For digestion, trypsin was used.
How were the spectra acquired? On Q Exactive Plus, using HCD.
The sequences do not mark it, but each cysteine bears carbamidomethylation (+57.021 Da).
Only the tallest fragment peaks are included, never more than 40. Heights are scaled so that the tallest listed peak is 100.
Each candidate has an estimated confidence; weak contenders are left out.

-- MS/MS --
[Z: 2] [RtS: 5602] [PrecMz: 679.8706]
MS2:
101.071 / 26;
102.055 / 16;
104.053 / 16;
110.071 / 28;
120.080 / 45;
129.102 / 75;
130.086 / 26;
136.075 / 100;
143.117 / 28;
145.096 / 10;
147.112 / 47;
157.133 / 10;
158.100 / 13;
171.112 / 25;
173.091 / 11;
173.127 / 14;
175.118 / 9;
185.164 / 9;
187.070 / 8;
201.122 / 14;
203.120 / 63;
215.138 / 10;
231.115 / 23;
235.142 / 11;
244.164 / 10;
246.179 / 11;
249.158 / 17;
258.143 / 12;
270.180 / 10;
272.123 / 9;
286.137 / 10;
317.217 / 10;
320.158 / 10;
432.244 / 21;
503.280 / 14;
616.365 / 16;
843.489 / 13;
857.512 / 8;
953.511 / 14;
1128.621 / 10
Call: GLVAAIEAADAMVK
Estimated confidence: highly likely, 90%
Formula: C59H103N15O19S | Calculated monoisotopic mass: 1357.7275 Da | Precursor error: -0.7 ppm | Residues the ladder does not order: G1-L2, A4-M12
Ions assigned:
102.06: immonium E
104.05: immonium M
129.10: y1-H2O
130.09: y1-NH3
143.12: a2
147.11: y1
171.11: b2
246.18: y2
270.18: b3